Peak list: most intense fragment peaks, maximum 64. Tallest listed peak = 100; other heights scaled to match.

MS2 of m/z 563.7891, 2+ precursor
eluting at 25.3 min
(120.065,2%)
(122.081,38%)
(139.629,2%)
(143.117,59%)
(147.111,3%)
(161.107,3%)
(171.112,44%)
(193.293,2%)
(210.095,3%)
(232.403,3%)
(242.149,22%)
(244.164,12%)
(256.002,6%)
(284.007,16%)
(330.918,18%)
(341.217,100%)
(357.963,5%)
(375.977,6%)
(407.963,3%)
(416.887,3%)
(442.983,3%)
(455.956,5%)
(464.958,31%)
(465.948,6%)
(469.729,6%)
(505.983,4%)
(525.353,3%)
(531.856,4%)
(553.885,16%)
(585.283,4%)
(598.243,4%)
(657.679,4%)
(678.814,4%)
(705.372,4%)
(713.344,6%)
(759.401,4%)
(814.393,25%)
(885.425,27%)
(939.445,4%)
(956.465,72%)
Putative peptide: AVAATQEDPPK [99%]
Chemical formula: C48H79N13O18
Error: -2.6 ppm
Protein: Protein odd-skipped-related 2 (OSR2, Q8N2R0)
Organism: Homo sapiens
Assigned peaks:
143.117  a2
147.111  y1
171.112  b2
242.149  b3
244.164  y2
341.217  y3
469.729  y9-H2O^2
585.283  y5
713.344  y6
814.393  y7
885.425  y8
939.445  y9-NH3
956.465  y9

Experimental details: Sample origin: Homo sapiens. These are HCD spectra.